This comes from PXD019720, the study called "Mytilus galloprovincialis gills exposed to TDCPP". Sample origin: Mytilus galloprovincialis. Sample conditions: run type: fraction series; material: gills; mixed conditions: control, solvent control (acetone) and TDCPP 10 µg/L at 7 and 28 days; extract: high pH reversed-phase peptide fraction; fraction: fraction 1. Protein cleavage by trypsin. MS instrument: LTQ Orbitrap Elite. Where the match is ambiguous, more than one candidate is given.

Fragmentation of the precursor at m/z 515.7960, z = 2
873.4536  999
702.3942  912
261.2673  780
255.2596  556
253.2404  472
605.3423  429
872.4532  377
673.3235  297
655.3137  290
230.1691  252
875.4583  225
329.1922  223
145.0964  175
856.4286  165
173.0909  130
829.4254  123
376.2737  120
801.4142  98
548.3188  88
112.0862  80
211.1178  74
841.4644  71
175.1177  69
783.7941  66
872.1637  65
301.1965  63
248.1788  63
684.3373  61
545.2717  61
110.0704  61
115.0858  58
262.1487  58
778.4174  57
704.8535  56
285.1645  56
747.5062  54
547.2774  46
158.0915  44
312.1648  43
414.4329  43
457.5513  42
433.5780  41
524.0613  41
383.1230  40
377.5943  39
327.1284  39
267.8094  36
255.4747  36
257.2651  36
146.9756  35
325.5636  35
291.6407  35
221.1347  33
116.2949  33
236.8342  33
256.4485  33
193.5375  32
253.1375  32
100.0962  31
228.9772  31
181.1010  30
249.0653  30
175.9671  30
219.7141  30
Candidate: TARPGGDK[TMT6plex]
Estimated probability: 95%
Calculated mass: 1029.5770 Da
Bond coverage: 5 of 7
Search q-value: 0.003
Protein: Histone H2B (H2B, Q6WV85)
Stretches of unproven order: T1-A2, G6-D7
Interpreted peaks: immonium R-NH3 at 112.0862; a2 at 145.0964; b2 at 173.0909; tag ion at 230.1691; a3 at 301.1965; b3-NH3 at 312.1648; internal PGGD at 327.1284; b3 at 329.1922; y1 at 376.2737; y3 at 548.3188; y4 at 605.3423; b7 at 655.3137; y5 at 702.3942; y6-NH3 at 841.4644